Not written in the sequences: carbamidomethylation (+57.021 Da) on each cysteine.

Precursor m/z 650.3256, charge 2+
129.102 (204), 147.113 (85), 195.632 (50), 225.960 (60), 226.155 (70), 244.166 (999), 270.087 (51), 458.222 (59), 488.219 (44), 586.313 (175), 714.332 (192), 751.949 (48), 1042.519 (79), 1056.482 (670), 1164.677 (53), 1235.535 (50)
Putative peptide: KEEAKPEEDPK [high]
PTMs: none; Formula: C55H90N14O22; Mass error: +1.0 ppm; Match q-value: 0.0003
Peak identities:
129.102 204 y1-H2O
147.113 85 y1
195.632 50 n/a
225.960 60 n/a
226.155 70 y2-H2O
244.166 999 y2
270.087 51 n/a
458.222 59 b4
488.219 44 n/a
586.313 175 b5
714.332 192 y6
751.949 48 n/a
1042.519 79 y9
1056.482 670 b9
1164.677 53 n/a
1235.535 50 n/a

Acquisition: Material from Scophthalmus maximus was analysed. Turbot were injected intraperitoneally with PBS, live Edwardsiella piscicida EIB202, or inactivated EIB202 to test how immune stimulation changes the liver lipid droplet proteome. Liver lipid droplets were isolated 48 hours after injection and analysed by label-free quantitative proteomics. The sample: material: liver lipid droplets; time: 48 hours post-injection; treatment: PBS injection (control). Digestion enzyme: trypsin. The mass spectrometer used was Q Exactive HF, with HCD as the fragmentation method.